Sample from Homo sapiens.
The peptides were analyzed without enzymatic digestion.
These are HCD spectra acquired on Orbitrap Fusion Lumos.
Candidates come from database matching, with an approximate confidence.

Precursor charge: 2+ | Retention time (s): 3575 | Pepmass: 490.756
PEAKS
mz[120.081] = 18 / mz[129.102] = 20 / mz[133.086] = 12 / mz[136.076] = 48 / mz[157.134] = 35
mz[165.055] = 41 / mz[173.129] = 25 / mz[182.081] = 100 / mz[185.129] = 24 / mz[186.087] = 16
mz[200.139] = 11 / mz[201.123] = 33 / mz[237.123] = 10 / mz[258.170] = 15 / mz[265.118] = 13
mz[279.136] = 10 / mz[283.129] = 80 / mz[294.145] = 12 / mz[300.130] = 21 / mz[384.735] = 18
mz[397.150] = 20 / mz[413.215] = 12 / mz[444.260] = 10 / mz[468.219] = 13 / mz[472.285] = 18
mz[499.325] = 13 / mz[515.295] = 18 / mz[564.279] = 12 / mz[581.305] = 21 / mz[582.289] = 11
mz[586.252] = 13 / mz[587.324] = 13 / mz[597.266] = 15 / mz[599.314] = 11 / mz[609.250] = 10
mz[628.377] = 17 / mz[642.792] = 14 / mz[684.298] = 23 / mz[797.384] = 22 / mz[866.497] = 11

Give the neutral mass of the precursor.
Neutral mass = 2 × (m/z − 1.00728) = 979.497 Da.

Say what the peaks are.
136.076 = imm(Y) | 182.081 = y1 | 186.087 = b2 | 265.118 = y2-H2O | 283.129 = y2 | 300.130 = b3 | 413.215 = b4 | 581.305 = b6-H2O | 582.289 = b6-NH3 | 599.314 = b6

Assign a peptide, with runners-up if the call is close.
1. ANNLSVVTY (prob. 99%)

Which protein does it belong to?
Protein ILRUN (ILRUN, Q9H6K1), residues 277 to 285.

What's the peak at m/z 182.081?
m/z 182.081 is y1: the last residue (Y), charge 1+.

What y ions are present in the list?
y1 and y2.